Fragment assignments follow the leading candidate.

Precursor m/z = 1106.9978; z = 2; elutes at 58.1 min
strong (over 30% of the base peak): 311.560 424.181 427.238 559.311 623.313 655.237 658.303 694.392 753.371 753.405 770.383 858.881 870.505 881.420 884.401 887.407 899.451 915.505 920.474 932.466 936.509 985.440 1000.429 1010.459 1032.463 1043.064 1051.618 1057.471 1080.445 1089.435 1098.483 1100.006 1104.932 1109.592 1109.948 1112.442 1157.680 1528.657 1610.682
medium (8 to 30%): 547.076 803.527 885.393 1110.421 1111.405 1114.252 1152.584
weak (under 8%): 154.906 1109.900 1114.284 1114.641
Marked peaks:
- 623.31: y5+
- 770.38: y6+
- 885.39: y7+
- 1000.43: y8+
- 1057.47: y18++
- 658.30: b7+
- 899.45: b9+
- 753.37: b8-H2O+
- 881.42: b9-H2O+
- 1010.46: b10-NH3+
- 1098.48: parent-NH3++
Likeliest peptide: VPDGSTTLQQWDDFSQFNK
Probability correct: 90%
Elemental formula: C98H141N25O34
Backbone bonds with an ion: 7 of 18
Measured neutral mass: 2211.981 Da
Residues whose order the peaks leave open: P2-T7, L8-Q9, Q10-W11, S15-K19

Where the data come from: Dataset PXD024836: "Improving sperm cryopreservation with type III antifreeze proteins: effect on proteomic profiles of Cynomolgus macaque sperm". The sample: organism: Macaca fascicularis; material: sperm. Protease for the digest: trypsin. Instrument = timsTOF Pro.